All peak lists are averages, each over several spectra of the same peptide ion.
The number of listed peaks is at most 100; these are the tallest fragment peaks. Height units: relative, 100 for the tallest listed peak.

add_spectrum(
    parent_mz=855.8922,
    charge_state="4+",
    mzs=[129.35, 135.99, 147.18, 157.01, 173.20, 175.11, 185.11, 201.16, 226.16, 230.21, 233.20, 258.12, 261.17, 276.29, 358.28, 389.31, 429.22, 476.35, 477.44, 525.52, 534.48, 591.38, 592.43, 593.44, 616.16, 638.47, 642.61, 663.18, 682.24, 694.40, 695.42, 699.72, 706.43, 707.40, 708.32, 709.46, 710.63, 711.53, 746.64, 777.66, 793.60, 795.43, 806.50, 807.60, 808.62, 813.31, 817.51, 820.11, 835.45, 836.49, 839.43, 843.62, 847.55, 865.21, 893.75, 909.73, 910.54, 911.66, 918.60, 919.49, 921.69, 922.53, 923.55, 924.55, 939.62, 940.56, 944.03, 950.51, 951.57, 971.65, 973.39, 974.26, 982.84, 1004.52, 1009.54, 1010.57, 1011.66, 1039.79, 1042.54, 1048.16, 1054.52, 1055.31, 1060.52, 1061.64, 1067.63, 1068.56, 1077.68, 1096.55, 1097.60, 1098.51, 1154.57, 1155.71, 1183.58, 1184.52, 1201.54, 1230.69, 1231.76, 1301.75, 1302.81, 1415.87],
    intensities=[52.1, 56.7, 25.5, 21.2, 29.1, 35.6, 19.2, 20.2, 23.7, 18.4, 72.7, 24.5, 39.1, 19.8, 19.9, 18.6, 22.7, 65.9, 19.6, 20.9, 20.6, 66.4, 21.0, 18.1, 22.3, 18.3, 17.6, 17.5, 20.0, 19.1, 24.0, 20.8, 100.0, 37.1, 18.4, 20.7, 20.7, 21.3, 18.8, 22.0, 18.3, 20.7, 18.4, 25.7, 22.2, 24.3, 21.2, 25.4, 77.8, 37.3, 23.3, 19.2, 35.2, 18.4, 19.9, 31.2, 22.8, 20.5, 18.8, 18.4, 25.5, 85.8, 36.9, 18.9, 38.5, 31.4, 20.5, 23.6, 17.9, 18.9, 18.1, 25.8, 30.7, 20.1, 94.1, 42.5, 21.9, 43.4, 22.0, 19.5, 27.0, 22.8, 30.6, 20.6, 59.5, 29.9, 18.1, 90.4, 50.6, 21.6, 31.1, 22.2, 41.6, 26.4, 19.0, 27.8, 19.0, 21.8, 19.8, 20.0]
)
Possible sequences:
- LFTIVHDLQYANKPC[Carbamidomethyl]YNC[Carbamidomethyl]SSSSEDDSLTR	very strong
Bonds covered: 17 of 28
Assigned peaks: 135.99: Y immonium; 175.11: y1; 233.20: a2; 261.17: b2; 276.29: y2; 389.31: y3; 476.35: y4; 477.44: y4 M+1; 534.48: b9^2; 591.38: y5; 592.43: y5 M+1; 616.16: b10^2; 706.43: y6; 707.40: y6 M+1; 711.53: b6; 835.45: y7; 836.49: y7 M+1; 922.53: y8; 923.55: y8 M+1; 939.62: b8 or y16^2; 1009.54: y9; 1010.57: y9 M+1; 1039.79: b17^2; 1054.52: y27^3; 1060.52: y18^2; 1067.63: b9; 1068.56: b9 M+1; 1096.55: y10; 1097.60: y10 M+1; 1183.58: y11; 1184.52: y11 M+1; 1230.69: b10; 1231.76: b10 M+1; 1301.75: b11; 1302.81: b11 M+1; 1415.87: b24^2 or b12

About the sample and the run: The sample is from Zea mays. Fragmentation type: HCD. The fragment scans are low resolution (about ±0.5 m/z).